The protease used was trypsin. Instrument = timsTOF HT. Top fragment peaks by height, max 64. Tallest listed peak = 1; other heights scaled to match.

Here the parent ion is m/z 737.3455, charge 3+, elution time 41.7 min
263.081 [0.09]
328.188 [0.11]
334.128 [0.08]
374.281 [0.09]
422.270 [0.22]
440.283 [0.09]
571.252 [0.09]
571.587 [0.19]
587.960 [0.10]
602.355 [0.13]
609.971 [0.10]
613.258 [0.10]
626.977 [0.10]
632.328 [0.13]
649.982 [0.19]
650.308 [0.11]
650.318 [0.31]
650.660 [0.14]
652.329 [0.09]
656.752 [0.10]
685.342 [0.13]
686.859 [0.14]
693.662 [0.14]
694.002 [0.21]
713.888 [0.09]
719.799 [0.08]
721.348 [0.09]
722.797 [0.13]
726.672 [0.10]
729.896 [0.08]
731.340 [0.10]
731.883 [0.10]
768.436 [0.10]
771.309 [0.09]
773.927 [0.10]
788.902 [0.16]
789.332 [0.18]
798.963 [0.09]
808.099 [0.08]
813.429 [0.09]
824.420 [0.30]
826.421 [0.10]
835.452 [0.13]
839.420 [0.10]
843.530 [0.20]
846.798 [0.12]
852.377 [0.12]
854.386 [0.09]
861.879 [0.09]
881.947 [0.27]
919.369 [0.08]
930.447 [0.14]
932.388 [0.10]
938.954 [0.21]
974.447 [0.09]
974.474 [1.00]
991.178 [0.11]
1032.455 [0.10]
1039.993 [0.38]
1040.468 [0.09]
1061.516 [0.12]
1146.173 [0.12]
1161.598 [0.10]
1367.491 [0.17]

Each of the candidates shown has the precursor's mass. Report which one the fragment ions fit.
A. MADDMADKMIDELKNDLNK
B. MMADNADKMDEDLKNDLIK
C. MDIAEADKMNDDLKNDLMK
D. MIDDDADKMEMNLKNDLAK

B. Totals of matched b and y ions: 2 for A, 12 for B, 2 for C and 2 for D.

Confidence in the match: 99%
Ions assigned:
| m/z | ion |
|---|---|
| 602.355 | y5 |
| 843.530 | y7 |
| 422.270 | y7^2 |
| 788.902 | y13^2 |
| 824.420 | y14^2 |
| 938.954 | y16^2 |
| 974.474 | y17^2 |
| 649.982 | y17^3 |
| 1039.993 | y18^2 |
| 693.662 | y18^3 |
| 334.128 | b3 |
| 1367.491 | b12 |
| 919.369 | b16^2 |
| 1032.455 | b18^2 |
| 930.447 | y16-NH3^2 |
| 731.340 | parent-H2O^3 |
| 650.318 | y17^3 M+1 |
| 694.002 | y18^3 M+1 |